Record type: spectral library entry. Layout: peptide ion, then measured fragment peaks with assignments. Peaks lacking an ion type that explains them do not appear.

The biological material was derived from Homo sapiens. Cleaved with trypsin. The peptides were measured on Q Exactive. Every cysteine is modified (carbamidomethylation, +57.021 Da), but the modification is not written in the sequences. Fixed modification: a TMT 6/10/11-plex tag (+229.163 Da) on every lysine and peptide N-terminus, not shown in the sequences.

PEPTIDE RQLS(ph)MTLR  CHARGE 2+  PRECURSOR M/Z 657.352
112.087 [1154] imm. R-NH3
157.108 [372] y1-H2O
158.092 [959] y1-NH3
175.119 [5244] y1
230.170 [4512] intact tag
271.175 [520] y2-NH3
288.202 [387] y2
348.720 [627] b4-H3PO4(2+)
386.270 [1010] b1
464.765 [742] b6-H3PO4(2+)
497.302 [733] b2-NH3
520.288 [538] y4
589.312 [511] y5-H3PO4
608.362 [10000] prec-H3PO4(2+)
610.386 [427] b3-NH3
696.430 [513] b4-H3PO4
702.393 [624] y6-H3PO4
830.451 [1262] y7-H3PO4
928.524 [674] b6-H3PO4
Match probability: 0.98

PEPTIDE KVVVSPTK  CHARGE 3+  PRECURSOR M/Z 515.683
230.170 [10000] intact tag
287.691 [303] y3(2+)
294.217 [1954] b1(2+)
343.752 [3067] b2(2+)
376.276 [2283] y1
393.286 [3973] b3(2+)
442.820 [1224] b4(2+)
477.325 [1623] y2
486.336 [834] b5(2+)
574.376 [2942] y3
587.427 [1155] b1
661.407 [1980] y4
686.496 [1016] b2
757.565 [292] a3
760.476 [1061] y5
785.564 [1014] b3
859.544 [492] y6
884.632 [573] b4
958.607 [313] y7
971.664 [484] b5
Match probability: 0.99